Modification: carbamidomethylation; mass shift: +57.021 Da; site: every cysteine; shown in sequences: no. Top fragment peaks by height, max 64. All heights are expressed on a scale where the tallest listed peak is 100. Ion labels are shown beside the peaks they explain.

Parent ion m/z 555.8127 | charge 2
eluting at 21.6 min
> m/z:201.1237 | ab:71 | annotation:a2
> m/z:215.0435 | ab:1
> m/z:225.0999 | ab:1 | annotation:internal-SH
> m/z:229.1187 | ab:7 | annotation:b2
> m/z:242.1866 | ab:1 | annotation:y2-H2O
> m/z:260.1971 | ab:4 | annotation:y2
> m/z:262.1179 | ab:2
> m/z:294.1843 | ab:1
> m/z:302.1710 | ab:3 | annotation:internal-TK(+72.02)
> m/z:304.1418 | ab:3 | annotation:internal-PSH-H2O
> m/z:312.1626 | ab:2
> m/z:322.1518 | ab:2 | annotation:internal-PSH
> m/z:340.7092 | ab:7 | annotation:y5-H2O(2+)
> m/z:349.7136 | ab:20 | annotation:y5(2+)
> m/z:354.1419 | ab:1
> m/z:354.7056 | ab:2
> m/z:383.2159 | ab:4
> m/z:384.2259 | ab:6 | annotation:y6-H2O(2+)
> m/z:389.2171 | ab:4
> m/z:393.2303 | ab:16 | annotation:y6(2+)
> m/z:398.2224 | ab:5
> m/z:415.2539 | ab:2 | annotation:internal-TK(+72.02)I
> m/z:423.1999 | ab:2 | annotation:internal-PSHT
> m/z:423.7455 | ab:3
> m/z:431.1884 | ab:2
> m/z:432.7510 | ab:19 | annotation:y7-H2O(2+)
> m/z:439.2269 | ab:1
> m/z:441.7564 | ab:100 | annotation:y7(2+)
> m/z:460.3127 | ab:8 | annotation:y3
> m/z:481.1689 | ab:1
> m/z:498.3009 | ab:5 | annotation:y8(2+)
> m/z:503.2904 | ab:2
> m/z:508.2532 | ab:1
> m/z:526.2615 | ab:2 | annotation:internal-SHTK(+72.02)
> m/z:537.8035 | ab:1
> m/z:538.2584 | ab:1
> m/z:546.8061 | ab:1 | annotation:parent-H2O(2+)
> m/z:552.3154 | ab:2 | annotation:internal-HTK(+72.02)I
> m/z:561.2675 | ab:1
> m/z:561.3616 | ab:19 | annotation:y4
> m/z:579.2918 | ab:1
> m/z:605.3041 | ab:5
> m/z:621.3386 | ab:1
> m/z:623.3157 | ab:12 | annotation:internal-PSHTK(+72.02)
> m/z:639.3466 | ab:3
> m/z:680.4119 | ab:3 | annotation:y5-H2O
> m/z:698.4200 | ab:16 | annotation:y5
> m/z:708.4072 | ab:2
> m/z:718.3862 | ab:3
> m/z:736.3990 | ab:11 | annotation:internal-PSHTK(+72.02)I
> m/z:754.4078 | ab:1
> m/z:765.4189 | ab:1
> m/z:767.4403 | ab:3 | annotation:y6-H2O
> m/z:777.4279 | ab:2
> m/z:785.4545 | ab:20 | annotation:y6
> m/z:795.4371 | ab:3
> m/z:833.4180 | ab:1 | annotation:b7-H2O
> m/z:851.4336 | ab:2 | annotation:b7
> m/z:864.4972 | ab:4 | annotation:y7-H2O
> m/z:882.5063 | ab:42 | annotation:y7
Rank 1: DLPSHTK(+72.02)IK (likely, 75%)
Observed mass: 1109.611 Da

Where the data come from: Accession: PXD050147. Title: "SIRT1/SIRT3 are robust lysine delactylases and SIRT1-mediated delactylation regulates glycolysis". The biological material was derived from Homo sapiens. Conditions of this sample: strain: HepG2; material: cells; health: hepatoblastoma; genotype: wild type; extract: lysine lactylation peptide enrichment (pan anti-Kla). Digestion of the proteins employed trypsin. Data were collected with HCD fragmentation on Q Exactive HF.